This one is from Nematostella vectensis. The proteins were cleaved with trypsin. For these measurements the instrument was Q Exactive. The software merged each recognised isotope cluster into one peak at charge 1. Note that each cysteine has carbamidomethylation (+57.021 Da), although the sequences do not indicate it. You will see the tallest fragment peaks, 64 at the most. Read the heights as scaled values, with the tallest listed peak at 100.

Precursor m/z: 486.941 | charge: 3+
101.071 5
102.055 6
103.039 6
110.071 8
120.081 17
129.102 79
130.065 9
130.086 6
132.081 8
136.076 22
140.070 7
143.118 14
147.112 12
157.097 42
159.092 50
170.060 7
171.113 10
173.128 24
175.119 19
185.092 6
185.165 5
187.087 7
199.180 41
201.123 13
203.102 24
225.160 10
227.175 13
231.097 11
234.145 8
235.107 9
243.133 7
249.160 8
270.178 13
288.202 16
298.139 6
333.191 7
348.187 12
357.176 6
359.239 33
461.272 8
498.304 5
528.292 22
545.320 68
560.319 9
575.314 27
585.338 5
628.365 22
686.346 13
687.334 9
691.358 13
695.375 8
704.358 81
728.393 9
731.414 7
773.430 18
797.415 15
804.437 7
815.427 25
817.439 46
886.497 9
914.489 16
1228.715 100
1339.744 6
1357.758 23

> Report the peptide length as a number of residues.
It has 12 residues.

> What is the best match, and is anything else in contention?
TELRVESVWALR
Match probability: 0.99

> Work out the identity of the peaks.
102.055 = imm. E; 159.092 = imm. W; 175.119 = y1; 203.102 = a2; 231.097 = b2; 288.202 = y2; 359.239 = y3; 498.304 = int(ELRV); 528.292 = y4-NH3; 545.320 = y4; 728.393 = b6; 731.414 = y6; 797.415 = b7-H2O; 815.427 = b7; 886.497 = a8; 914.489 = b8; 1228.715 = y10; 1339.744 = y11-H2O; 1357.758 = y11

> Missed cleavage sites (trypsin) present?
Total missed: 1 (after R4).

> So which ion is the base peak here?
The peak at m/z 1228.715 comes from y10, that is, the last 10 residues (LRVESVWALR), charge 1+.

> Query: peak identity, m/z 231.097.
For m/z 231.097, the assignment is b2: the first 2 residues (TE), charge 1+.

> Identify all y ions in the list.
y1, y2, y3, y4, y6, y10 and y11.